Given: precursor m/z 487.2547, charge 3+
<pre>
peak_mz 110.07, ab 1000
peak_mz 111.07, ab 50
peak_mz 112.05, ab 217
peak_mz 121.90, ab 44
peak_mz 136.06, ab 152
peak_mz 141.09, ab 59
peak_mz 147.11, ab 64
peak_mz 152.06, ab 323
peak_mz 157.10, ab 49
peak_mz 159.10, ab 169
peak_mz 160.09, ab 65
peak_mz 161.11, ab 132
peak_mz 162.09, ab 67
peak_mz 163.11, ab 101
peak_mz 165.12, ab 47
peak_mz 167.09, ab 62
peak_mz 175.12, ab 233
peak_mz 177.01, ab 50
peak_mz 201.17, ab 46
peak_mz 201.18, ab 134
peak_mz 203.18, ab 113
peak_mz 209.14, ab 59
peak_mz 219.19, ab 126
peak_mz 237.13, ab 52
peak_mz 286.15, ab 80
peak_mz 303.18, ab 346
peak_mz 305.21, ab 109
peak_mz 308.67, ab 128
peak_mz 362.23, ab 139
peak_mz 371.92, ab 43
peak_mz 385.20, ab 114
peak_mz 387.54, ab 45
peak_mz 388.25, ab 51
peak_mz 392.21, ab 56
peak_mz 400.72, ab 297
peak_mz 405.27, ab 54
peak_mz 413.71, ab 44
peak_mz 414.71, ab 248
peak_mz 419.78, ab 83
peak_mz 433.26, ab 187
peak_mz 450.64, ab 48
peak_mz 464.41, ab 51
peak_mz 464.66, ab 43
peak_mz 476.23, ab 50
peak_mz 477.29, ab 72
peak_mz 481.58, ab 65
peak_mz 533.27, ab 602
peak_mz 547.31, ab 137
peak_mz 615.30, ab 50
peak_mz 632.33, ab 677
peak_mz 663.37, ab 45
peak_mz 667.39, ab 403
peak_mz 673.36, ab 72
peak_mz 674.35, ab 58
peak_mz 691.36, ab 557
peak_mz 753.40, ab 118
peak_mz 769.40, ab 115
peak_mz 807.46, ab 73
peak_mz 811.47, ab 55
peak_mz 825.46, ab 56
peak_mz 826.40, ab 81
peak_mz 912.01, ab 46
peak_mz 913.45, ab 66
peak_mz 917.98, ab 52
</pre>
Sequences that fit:
  (itraq8)-GANSGHVTEQR 99%
Mods: an iTRAQ 8-plex tag on the N-terminus
Theoretical neutral mass: 1458.7482 Da
Mass error: -4.1 ppm
Explained intensity: 57%
Bond coverage: 9 of 10
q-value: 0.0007
From protein: Uncharacterized protein (PTTT1_LOCUS48747, A0A8J9SH25)
Residues: 9-19
Observed mass: 1458.742 Da
Ion assignments:
110.07 → imm H
632.33 → y5
533.27 → y4
691.36 → b5
303.18 → y2
414.71 → b6 2+
175.12 → y1
433.26 → b2
362.23 → b1
547.31 → b3
769.40 → y6
385.20 → y6 2+
305.21 → intact tag
826.40 → y7
286.15 → y2-NH3
673.36 → b5-H2O
913.45 → y8
481.58 → prec-NH3 3+
209.14 → HV-CO internal
674.35 → b5-NH3
237.13 → HV internal
615.30 → y5-NH3
111.07 → imm H 13C
663.37 → a5
413.71 → y7 2+

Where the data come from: Sample organism: Phaeodactylum tricornutum. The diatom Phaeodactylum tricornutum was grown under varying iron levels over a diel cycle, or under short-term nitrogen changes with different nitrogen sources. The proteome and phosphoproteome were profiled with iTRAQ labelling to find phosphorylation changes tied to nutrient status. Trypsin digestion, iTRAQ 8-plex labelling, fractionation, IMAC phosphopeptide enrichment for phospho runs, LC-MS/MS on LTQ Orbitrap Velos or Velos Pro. Sample details: material: cells. Protein digestion was performed with trypsin. Spectra from LTQ Orbitrap Velos.